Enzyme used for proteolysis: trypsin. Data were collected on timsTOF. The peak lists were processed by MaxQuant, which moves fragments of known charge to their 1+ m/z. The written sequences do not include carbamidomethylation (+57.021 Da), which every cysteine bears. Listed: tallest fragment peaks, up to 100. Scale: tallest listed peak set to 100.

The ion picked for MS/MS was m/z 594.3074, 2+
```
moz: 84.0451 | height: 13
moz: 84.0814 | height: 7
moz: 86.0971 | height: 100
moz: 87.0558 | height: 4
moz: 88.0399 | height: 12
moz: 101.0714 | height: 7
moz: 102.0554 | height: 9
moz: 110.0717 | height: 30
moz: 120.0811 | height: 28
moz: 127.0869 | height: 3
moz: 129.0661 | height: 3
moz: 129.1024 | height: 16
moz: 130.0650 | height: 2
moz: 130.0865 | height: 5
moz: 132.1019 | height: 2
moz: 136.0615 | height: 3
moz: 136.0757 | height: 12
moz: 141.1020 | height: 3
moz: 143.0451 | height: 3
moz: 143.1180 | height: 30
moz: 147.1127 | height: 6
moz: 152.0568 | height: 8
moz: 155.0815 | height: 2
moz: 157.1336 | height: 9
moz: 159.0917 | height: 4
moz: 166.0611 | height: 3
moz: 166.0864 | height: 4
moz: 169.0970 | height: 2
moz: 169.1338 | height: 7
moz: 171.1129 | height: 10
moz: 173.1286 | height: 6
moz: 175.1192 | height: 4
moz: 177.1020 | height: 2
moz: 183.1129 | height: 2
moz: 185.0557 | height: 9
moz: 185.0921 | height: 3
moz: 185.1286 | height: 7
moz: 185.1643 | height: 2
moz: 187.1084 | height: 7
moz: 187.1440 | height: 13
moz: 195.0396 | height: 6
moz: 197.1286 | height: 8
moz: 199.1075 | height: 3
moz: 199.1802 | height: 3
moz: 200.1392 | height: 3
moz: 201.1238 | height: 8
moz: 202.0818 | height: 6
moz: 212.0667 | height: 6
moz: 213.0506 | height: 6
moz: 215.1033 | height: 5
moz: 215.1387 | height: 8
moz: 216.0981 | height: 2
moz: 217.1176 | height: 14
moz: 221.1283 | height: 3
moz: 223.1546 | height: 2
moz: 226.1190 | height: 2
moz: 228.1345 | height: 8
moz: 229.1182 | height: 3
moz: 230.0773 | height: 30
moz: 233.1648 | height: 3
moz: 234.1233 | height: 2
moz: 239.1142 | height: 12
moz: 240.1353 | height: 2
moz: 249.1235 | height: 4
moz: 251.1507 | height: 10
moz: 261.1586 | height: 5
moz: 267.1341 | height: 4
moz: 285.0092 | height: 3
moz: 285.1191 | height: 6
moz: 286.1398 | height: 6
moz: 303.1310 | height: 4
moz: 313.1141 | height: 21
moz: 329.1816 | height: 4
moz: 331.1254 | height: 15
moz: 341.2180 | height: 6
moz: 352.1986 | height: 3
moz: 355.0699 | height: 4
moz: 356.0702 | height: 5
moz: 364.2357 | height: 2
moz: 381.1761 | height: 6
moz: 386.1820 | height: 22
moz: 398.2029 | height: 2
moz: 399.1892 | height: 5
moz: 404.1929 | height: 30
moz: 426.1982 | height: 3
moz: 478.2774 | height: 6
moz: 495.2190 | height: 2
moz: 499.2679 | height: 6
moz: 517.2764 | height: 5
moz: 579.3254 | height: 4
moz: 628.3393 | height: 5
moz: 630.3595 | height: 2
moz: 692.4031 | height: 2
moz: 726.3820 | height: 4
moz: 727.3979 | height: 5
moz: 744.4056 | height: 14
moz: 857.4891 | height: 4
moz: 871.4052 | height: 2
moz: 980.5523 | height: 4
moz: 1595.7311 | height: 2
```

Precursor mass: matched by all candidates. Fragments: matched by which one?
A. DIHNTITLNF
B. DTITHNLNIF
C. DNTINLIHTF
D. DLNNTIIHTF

The answer is C. b and y ions matched in the spectrum: 3 for A, 2 for B, 9 for C and 6 for D.

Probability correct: 99%
Ions assigned:
mz,ion
86.0971,Imm-L/I
87.0558,Imm-N
88.0399,a_1
110.0717,Imm-H
120.0811,Imm-F
166.0864,y_1
187.1440,int(TI-CO)
197.1286,int(TI-H2O)
200.1392,int(IN-CO)
202.0818,a_2
212.0667,b_2-H2O
213.0506,b_2-NH3
215.1387,int(TI)
216.0981,int(NT)
223.1546,int(IH-CO)
228.1345,int(IN)
230.0773,b_2
239.1142,int(HT)
249.1235,y_2-H2O
251.1507,int(IH)
267.1341,y_2
303.1310,a_3
313.1141,b_3-H2O
329.1816,int(NTI)
331.1254,b_3
341.2180,int(INL)
352.1986,int(IHT)
364.2357,int(LIH)
386.1820,y_3-H2O
404.1929,y_3
426.1982,b_4-H2O
478.2774,int(NLIH)
499.2679,y_4-H2O
517.2764,y_4
630.3595,y_5
744.4056,y_6
857.4891,y_7